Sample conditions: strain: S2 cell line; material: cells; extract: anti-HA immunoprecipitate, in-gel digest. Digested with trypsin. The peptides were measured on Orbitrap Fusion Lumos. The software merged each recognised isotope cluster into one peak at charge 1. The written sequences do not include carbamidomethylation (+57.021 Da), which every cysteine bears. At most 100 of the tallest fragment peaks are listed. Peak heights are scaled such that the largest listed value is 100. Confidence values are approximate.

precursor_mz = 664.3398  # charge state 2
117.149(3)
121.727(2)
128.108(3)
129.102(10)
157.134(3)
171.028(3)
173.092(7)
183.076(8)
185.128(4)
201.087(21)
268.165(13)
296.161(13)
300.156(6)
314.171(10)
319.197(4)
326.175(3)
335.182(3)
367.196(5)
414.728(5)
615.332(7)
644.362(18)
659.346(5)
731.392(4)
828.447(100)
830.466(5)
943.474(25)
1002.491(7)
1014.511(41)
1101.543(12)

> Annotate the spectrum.
- y3 +TAK, 319.20
- y6 +PEV, 644.36
- y7 +S, 731.39
- y8 +P, 828.45
- y8^2, 414.73
- y9 +D, 943.47
- y10 +A, 1014.51
- b2 +EA, 201.09
- b3 +I, 314.17
- y1-H2O, 129.10
- b2-H2O, 183.08
- b3-H2O, 296.16
- b4-H2O, 367.20
- a2, 173.09
- internal AI-CO, 157.13
- internal AI, 185.13
- internal IAD, 300.16

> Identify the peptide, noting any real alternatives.
EAIADPSPEVTAK
Confidence in the match: 0.99
Next best: none close

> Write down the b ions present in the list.
b2 and b3.

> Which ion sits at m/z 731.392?
The signal at m/z 731.392 is annotated y7: the last 7 residues (SPEVTAK), charge 1+.

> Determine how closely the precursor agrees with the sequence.
Error in ppm: -1.3 (calculated m/z 664.3406).